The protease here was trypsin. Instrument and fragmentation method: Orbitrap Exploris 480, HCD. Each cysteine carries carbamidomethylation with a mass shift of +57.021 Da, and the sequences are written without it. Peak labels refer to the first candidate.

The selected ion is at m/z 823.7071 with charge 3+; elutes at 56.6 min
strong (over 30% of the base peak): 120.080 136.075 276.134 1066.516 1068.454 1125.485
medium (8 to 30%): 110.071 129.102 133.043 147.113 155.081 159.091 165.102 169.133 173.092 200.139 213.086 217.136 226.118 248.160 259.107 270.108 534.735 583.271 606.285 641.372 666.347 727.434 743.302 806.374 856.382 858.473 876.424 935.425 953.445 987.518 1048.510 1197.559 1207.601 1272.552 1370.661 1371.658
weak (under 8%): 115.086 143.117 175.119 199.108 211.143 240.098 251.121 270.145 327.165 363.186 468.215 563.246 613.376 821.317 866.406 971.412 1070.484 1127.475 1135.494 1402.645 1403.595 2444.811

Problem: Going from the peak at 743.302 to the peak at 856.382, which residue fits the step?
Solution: A residue mass of 113.084, that of leucine or isoleucine (L/I), matches the observed gap of 113.080.

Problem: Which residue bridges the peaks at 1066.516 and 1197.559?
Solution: A residue mass of 131.040, that of methionine (M), matches the observed gap of 131.043.

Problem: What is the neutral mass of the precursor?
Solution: It comes to 2468.099 Da, via (m/z − 1.00728) × 3.

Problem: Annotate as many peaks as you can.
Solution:
- y1 +K, 147.113
- y2 +T, 248.160
- y3 +D, 363.186
- y5 +GY, 583.271
- y6 +C, 743.302
- y7 +I, 856.382
- y8 +D, 971.412
- y9 +P, 1068.454
- y9^2, 534.735
- y10 +G, 1125.485
- y10^2, 563.246
- y11 +F, 1272.552
- y12 +M, 1403.595
- b6, 606.285
- b8 +PY, 866.406
- b10 +SI, 1066.516
- b11 +M, 1197.559
- y1-H2O, 129.102
- y3-H2O^2, 173.092
- b9-H2O, 935.425
- b9-H2O^2, 468.215
- b10-H2O, 1048.510
- int. GP, 155.081
- int. TP, 199.108
- int. PD, 213.086
- int. GPD, 270.108
- Imm-F, 120.080
- Imm-C(cam), 133.043
- Imm-Y, 136.075

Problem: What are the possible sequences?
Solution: KFGGDTPYSIMFGPDICGYDTK (99%)
Probable second peptide in the scan: FQYGYEMPADILAK/2 at m/z 823.40, with b2 276.134, y7 727.434, y8 858.473, y9 987.518, y11 1207.601, y12 1370.661